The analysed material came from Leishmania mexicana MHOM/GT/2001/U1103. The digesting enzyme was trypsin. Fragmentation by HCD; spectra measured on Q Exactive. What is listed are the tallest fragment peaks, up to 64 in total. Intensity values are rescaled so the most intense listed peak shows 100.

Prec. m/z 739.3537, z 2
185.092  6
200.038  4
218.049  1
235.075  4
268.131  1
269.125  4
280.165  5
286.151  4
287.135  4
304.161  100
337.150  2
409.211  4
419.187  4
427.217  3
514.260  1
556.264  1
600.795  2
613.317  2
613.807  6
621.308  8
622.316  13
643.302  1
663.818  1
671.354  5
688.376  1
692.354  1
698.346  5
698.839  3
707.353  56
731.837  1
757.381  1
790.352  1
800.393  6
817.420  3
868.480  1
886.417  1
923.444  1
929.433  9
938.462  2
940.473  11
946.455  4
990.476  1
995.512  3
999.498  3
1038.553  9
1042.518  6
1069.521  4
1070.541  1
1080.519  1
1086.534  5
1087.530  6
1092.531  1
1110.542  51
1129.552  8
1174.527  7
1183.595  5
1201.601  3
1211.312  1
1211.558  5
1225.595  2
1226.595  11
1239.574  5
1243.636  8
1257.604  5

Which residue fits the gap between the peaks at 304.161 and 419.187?
The gap amounts to 115.026; the matching residue is aspartate (D) at residue mass 115.027.

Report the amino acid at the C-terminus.
R = arginine.

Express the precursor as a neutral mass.
Mass (neutral) 1476.693 Da, computed as (m/z − 1.00728) × 2.

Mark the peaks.
| m/z | ion |
|---|---|
| 304.161 | y2 |
| 419.187 | y3 |
| 688.376 | y5 |
| 817.420 | y6 |
| 409.211 | y6²⁺ |
| 946.455 | y7 |
| 1243.636 | y10 |
| 622.316 | y10²⁺ |
| 235.075 | b2 |
| 1174.527 | b10 |
| 286.151 | y2-H2O |
| 287.135 | y2-NH3 |
| 671.354 | y5-NH3 |
| 800.393 | y6-NH3 |
| 929.433 | y7-NH3 |
| 1042.518 | y8-NH3 |
| 1129.552 | y9-NH3 |
| 1225.595 | y10-H2O |
| 1226.595 | y10-NH3 |
| 613.317 | y10-H2O²⁺ |
| 613.807 | y10-NH3²⁺ |
| 268.131 | b3-CH4SO |
| 995.512 | b9-CH4SO |
| 1110.542 | b10-CH4SO |
| 707.353 | precursor-CH4SO²⁺ |
| 185.092 | internal-PS |
| 427.217 | internal-PSLE |
| 514.260 | internal-ELRD |
| 556.264 | internal-PSLEE |

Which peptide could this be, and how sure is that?
SM(+15.99)PSLEELRDER, probability 99%